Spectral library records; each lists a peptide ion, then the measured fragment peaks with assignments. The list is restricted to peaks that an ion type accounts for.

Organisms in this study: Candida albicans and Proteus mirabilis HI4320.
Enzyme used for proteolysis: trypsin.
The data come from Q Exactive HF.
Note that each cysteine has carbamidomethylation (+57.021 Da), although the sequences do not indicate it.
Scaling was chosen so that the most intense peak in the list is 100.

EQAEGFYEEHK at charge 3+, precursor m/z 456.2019
mz 120.081 intens 100 "immonium F"; mz 129.102 intens 22 "y1-H2O"
mz 130.087 intens 11 "y1-NH3"; mz 136.076 intens 63 "immonium Y"
mz 147.113 intens 16 "y1"; mz 169.061 intens 4 "int(EG-H2O)"
mz 173.092 intens 20 "int(AE-CO)"; mz 183.075 intens 3 "int(AE-H2O)"
mz 187.072 intens 9 "int(EG)"; mz 201.087 intens 13 "int(AE)"
mz 239.113 intens 4 "int(EH-CO)"; mz 240.097 intens 27 "b2-H2O"
mz 249.097 intens 7 "int(EH-H2O)"; mz 258.108 intens 13 "b2"
mz 266.160 intens 18 "y2-H2O"; mz 267.109 intens 12 "int(EH)"
mz 284.172 intens 27 "y2"; mz 293.111 intens 3 "int(YE)"
mz 311.136 intens 8 "b3-H2O"; mz 312.117 intens 3 "b3-NH3"
mz 395.206 intens 11 "y3-H2O"; mz 396.152 intens 10 "int(EEH)"
mz 413.214 intens 8 "y3"; mz 524.248 intens 11 "y4-H2O"
mz 542.258 intens 16 "y4"; mz 559.215 intens 3 "int(YEEH)"
mz 687.307 intens 4 "y5-H2O"; mz 705.319 intens 22 "y5"
mz 909.405 intens 7 "y7"
Posterior probability: 0.99

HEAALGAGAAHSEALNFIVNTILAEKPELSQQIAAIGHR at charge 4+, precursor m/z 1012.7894
mz 120.081 intens 20 "immonium F"; mz 175.119 intens 19 "y1"
mz 185.129 intens 9 "int(AL)"; mz 216.098 intens 10 "int(NT)"
mz 228.135 intens 8 "int(LN)"; mz 239.114 intens 28 "a2"
mz 240.136 intens 22 "int(EK-H2O)"; mz 249.098 intens 16 "b2-H2O"
mz 258.144 intens 7 "int(EK)"; mz 267.109 intens 70 "b2"
mz 297.156 intens 10 "int(VNT-H2O)"; mz 311.172 intens 8 "int(NTI-H2O)"
mz 314.172 intens 7 "int(EAL)"; mz 315.168 intens 9 "int(VNT)"
mz 320.135 intens 17 "b3-H2O"; mz 329.183 intens 12 "int(NTI)"
mz 338.147 intens 16 "b3"; mz 369.199 intens 25 "y3"
mz 409.183 intens 22 "b4"; mz 442.268 intens 11 "int(NTIL)"
mz 482.281 intens 9 "y4"; mz 493.745 intens 7 "b11^2"
mz 522.267 intens 21 "b5"; mz 553.318 intens 14 "y5"
mz 579.291 intens 8 "b6"; mz 592.777 intens 7 "b13-H2O^2"
mz 601.781 intens 8 "b13^2"; mz 624.361 intens 22 "y6"
mz 637.296 intens 21 "b14^2"; mz 693.843 intens 9 "b15^2"
mz 737.442 intens 9 "y7"; mz 750.859 intens 24 "b16^2"
mz 778.387 intens 11 "b9"; mz 824.402 intens 22 "b17^2"
mz 849.421 intens 24 "b10"; mz 865.487 intens 11 "y8"
mz 986.472 intens 7 "b11"; mz 993.557 intens 9 "y9"
mz 1080.589 intens 17 "y10"; mz 1193.665 intens 8 "y11"
mz 1402.740 intens 8 "y13-NH3"; mz 1419.769 intens 100 "y13"
mz 1547.879 intens 15 "y14"; mz 1676.879 intens 8 "y15"
mz 1747.919 intens 10 "y16"; mz 1861.019 intens 7 "y17"
Posterior probability: 0.99